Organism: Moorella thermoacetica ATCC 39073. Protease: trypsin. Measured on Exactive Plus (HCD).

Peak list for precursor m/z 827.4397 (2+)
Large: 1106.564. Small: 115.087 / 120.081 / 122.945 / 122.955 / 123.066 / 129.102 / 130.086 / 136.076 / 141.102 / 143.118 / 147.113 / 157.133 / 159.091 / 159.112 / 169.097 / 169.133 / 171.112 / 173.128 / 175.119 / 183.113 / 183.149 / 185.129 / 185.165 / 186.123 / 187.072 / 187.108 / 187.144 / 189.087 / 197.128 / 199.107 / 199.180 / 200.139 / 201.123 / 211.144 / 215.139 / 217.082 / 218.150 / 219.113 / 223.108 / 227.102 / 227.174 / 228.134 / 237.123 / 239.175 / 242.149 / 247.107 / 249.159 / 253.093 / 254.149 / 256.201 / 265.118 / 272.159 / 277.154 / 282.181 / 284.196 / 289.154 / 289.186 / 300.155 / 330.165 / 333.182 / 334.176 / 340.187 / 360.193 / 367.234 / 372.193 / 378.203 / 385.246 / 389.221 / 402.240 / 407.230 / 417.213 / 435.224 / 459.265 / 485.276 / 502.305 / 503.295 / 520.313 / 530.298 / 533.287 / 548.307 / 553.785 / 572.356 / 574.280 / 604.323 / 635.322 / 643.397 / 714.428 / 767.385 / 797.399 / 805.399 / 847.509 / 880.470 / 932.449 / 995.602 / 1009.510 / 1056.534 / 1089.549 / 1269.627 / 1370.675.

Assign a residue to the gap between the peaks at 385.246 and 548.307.
The residue mass of tyrosine (Y) is 163.063, which matches the gap of 163.061.

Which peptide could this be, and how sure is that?
LGITYPEIYAMQVR (secure)

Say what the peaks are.
175.119 y1, 533.287 y4, 604.323 y5, 767.385 y6, 880.470 y7, 1009.510 y8, 1106.564 y9, 553.785 y9++, 1269.627 y10, 635.322 y10++, 1370.675 y11, 171.112 b2, 284.196 b3, 385.246 b4, 548.307 b5, 367.234 b4-H2O, 530.298 b5-H2O, 143.118 a2, 256.201 a3, 520.313 a5, 187.144 internal-IT-CO, 197.128 internal-IT-H2O, 199.107 internal-PE-CO, 200.139 internal-QV-CO, 215.139 internal-IT, 227.102 internal-PE, 228.134 internal-QV, 237.123 internal-TY-CO, 247.107 internal-TY-H2O, 249.159 internal-IY-CO, 254.149 internal-GIT-H2O, 265.118 internal-TY, 272.159 internal-GIT, 277.154 internal-IY, 340.187 internal-PEI, 360.193 internal-ITY-H2O, 378.203 internal-ITY, 435.224 internal-GITY, 136.076 immonium Y

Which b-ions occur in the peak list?
b2, b3, b4 and b5.